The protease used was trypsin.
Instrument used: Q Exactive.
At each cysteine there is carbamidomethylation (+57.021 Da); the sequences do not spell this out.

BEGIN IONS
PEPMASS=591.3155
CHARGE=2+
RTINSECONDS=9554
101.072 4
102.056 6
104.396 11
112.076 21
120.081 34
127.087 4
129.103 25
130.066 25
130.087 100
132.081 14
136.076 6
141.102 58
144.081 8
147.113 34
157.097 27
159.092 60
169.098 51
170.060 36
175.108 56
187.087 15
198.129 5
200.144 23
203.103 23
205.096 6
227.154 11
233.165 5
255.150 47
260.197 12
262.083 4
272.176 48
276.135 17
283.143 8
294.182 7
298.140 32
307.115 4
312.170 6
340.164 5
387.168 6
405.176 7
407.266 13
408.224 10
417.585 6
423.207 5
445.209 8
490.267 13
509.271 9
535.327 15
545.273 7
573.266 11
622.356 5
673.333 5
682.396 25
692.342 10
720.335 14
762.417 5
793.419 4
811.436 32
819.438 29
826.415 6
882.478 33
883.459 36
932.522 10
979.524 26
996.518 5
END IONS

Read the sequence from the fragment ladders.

Given a precursor m/z of 591.3155 and a charge of 2+, the neutral mass equals 1180.616 Da.

y series (read from the C-terminus; start 19.018, water plus a proton):
y1 147.113: +128.095 = K
y2 260.197: +113.084 = L/I
y3 407.266: +147.069 = F
y ion 535.327: +128.061 = a mass that would fit Q, or A + G
y ion 682.396: +147.069 = F
y ion 811.436: +129.040 = E
y ion 882.478: +71.042 = A
y ion 979.524: +97.046 = P
From the final y ion to the full peptide (MH+): 202.10 = a mass that would fit T + T

Putting the steps together: {202.10}PAEF{128.061}FLK. This is not a full sequence. I and L are not distinguished.

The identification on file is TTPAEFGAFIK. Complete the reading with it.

202.10: TT, 202.095 by calculation
128.061: GA, 128.059 by calculation
The whole peptide comes to 1180.613 Da, against 1180.616 measured.

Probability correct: 0.99
Fragment assignments:
m/z 102.056: immonium E
m/z 120.081: immonium F
m/z 129.103: y1-H2O+
m/z 130.087: y1-NH3+
m/z 147.113: y1+
m/z 175.108: a2+
m/z 203.103: b2+
m/z 260.197: y2+
m/z 276.135: internal FGA
m/z 298.140: internal PAE
m/z 405.176: internal AEFG
m/z 407.266: y3+
m/z 423.207: internal FGAF
m/z 445.209: internal PAEF
m/z 490.267: y9++
m/z 535.327: y5+
m/z 573.266: internal PAEFGA
m/z 682.396: y6+
m/z 793.419: y7-H2O+
m/z 811.436: y7+
m/z 882.478: y8+
m/z 979.524: y9+
Another precursor seems to contribute: WLGGM(+15.99)LTNFK [z=2] - y2+ 294.182, y3+ 408.224, y4+ 509.271, y5+ 622.356, y7+ 826.415, y9+ 996.518